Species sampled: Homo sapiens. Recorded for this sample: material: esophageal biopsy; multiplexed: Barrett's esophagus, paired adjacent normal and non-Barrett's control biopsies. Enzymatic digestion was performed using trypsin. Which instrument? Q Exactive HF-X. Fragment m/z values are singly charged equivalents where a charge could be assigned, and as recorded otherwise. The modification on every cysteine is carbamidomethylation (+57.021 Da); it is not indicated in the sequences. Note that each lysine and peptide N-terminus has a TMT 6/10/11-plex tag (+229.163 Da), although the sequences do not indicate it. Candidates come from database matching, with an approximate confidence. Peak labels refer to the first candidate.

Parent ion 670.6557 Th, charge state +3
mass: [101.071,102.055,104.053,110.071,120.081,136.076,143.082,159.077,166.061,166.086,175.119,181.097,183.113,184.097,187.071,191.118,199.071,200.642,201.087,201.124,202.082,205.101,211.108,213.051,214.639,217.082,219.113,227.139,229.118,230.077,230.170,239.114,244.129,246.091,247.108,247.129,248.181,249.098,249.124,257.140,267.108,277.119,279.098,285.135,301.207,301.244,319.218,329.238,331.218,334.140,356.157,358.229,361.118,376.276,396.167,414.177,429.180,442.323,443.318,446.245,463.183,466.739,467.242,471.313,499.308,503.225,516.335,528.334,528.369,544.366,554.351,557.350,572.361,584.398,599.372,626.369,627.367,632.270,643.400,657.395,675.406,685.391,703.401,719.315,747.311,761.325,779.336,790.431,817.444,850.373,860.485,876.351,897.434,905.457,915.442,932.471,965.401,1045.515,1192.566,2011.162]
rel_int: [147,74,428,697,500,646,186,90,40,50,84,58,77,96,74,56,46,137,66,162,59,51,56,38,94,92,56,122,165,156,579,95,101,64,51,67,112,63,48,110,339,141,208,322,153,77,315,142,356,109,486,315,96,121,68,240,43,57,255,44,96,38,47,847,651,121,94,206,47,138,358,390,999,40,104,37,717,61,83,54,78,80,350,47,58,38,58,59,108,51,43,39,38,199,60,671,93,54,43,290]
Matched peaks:
mz,ion
356.16,y3 +HEA
503.23,y4 +F
632.27,y5 +E
779.34,y6 +F
850.37,y7 +A
965.40,y8 +D
301.21,b1 +A
358.23,b2 +G
471.31,b3 +L
572.36,b4 +T
703.40,b5 +M
817.44,b6 +N
932.47,b7 +D
201.09,y2-H2O
761.33,y6-H2O
554.35,b4-H2O
685.39,b5-H2O
915.44,b7-NH3
443.32,a3
544.37,a4
675.41,a5
334.14,internal DAF
361.12,internal MND
396.17,internal EFH-H2O
414.18,internal EFH
463.18,internal DAFE
102.06,immonium E
104.05,immonium M
110.07,immonium H
120.08,immonium F
230.17,cleaved tag
Peptide call: AGLTMNDIDAFEFHEA
Assignment confidence: secure, 99%
Calculated monoisotopic mass: 2008.9403 Da
Bond coverage: 13 of 15
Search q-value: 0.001
From protein: Trifunctional enzyme subunit beta, mitochondrial (HADHB, P55084)
Residues: 366-381
Measured neutral mass: 2008.945 Da